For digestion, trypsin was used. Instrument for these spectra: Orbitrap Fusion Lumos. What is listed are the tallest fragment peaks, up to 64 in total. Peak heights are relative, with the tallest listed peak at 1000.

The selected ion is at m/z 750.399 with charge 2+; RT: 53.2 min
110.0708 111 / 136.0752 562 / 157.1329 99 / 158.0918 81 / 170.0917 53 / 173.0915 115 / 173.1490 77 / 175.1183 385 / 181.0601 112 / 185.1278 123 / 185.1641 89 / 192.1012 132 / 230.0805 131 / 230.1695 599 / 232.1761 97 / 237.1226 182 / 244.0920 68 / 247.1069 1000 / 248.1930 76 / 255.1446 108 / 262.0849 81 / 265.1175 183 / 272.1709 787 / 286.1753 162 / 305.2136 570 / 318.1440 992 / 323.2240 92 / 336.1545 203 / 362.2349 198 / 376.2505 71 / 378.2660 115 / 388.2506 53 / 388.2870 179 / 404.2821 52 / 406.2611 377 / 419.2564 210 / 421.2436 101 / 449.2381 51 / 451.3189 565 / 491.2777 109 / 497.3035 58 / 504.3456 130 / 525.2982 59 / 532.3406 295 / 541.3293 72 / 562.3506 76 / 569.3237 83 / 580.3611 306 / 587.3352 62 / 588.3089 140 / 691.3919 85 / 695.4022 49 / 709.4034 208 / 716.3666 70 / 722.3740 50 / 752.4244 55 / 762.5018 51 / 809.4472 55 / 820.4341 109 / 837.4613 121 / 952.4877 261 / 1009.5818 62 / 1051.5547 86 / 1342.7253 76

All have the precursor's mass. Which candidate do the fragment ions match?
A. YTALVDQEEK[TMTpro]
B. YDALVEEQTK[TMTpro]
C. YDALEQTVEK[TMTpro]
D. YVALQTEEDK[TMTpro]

The answer is YTALVDQEEK[TMTpro], option A.

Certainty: firm, 99%
Labelled peaks: 136.08 imm. Y; 157.13 internal AL-CO; 173.09 internal TA; 185.13 internal AL; 237.12 a2; 244.09 internal DQ; 247.11 b2-H2O; 265.12 b2; 286.18 internal TAL; 305.21 tag ion; 318.14 b3-H2O; 336.15 b3; 421.24 a4; 449.24 b4; 451.32 y1; 562.35 y2-H2O; 580.36 y2; 691.39 y3-H2O; 709.40 y3; 820.43 y4-NH3; 837.46 y4; 952.49 y5; 1051.55 y6